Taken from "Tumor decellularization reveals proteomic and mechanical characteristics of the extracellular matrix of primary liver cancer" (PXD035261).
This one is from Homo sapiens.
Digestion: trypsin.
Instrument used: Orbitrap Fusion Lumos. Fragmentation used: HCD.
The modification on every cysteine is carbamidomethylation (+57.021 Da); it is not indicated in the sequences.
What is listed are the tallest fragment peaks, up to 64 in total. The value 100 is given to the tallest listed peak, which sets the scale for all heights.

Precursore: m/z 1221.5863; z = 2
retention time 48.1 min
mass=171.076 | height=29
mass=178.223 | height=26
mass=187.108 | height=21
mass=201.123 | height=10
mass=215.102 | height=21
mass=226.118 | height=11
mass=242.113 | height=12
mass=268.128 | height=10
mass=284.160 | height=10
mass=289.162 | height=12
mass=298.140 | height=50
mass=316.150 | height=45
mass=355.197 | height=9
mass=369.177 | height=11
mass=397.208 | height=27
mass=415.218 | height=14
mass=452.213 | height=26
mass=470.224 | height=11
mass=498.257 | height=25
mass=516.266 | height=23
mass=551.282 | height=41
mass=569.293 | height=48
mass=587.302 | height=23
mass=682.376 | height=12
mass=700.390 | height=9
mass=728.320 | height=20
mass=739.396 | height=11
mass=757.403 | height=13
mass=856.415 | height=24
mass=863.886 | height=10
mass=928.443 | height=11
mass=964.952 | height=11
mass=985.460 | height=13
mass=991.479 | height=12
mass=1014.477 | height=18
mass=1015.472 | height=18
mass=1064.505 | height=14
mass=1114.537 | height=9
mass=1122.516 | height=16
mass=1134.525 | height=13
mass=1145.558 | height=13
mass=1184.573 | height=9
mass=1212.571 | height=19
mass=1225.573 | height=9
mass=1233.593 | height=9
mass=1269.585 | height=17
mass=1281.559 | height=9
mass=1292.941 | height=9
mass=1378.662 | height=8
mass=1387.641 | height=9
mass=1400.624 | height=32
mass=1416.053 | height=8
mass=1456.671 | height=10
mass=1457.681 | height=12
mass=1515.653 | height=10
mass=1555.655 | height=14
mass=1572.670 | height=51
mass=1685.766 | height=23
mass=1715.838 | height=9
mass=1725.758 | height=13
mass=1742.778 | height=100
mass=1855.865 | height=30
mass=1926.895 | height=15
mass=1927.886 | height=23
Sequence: DVTVTAIGIGDMFHEKHESENL
Probability correct: 99%
Chemical formula: C105H164N28O37S | Monoisotopic mass: 2441.1533 Da | Mass error: +1.9 ppm | Backbone bonds with an ion: 15 of 21 | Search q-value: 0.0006 | Protein: Collagen alpha-2(VI) chain (COL6A2, P12110) | Position in protein: 751-772 | Taxon: Homo sapiens
Peak identities:
- a(2), 187.108
- internal VT, 201.123
- b(2), 215.102
- b(3)-H2O, 298.140
- b(3), 316.150
- b(4)-H2O, 397.208
- b(4), 415.218
- b(5)-H2O, 498.257
- b(5), 516.266
- b(6)-H2O, 569.293
- b(6), 587.302
- b(7)-H2O, 682.376
- b(7), 700.390
- y(6), 728.320
- b(8)-H2O, 739.396
- b(8), 757.403
- y(7), 856.415
- y(16)^2+, 928.443
- y(8), 985.460
- y(18)^2+, 1014.477
- y(20)^2+, 1114.537
- y(9), 1122.516
- parent-H2O^2+, 1212.571
- y(10), 1269.585
- y(11), 1400.624
- y(12), 1515.653
- y(13)-NH3, 1555.655
- y(13), 1572.670
- y(14), 1685.766
- y(15)-NH3, 1725.758
- y(15), 1742.778
- y(16), 1855.865
- y(17), 1926.895
- y(17) 13C, 1927.886